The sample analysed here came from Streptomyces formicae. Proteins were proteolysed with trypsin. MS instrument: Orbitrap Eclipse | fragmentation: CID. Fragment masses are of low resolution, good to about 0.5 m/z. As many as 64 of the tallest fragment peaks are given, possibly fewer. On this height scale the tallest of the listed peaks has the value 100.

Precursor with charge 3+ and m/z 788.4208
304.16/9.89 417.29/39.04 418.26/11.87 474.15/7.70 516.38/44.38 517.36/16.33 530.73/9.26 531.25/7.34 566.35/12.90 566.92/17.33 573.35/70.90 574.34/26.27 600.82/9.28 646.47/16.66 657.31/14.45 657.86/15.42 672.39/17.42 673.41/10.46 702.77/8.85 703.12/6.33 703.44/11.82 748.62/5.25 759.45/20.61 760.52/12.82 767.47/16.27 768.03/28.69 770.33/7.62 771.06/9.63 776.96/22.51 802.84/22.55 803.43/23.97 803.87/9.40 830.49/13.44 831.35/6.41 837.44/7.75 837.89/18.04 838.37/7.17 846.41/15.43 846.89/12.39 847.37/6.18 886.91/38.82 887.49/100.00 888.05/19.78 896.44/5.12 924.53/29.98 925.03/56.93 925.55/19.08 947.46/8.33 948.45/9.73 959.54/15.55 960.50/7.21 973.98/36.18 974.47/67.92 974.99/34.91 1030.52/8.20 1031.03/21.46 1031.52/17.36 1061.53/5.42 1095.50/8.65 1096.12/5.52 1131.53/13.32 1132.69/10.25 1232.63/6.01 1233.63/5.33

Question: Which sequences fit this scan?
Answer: [TMTpro]-EELAAELAC[Carbamidomethyl]LEASVGVLER - almost certain

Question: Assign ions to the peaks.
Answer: 304.16 (y2), 417.29 (y3), 418.26 (y3 13C), 516.38 (y4), 517.36 (y4 13C), 573.35 (y5), 574.34 (y5 13C), 646.47 (b9^2), 672.39 (y6), 702.77 (b10^2), 759.45 (y7), 760.52 (y7 13C), 767.47 (b11^2), 802.84 (b12^2), 830.49 (y8), 831.35 (y8 13C), 837.44 (b13-H2O^2), 846.41 (b13^2), 886.91 (b14-H2O^2), 896.44 (b14^2), 924.53 (b15^2), 947.46 (b6), 959.54 (y9), 960.50 (y9 13C), 974.47 (b16^2), 1031.03 (b17^2), 1131.53 (b8), 1132.69 (b8 13C), 1232.63 (y11), 1233.63 (y11 13C)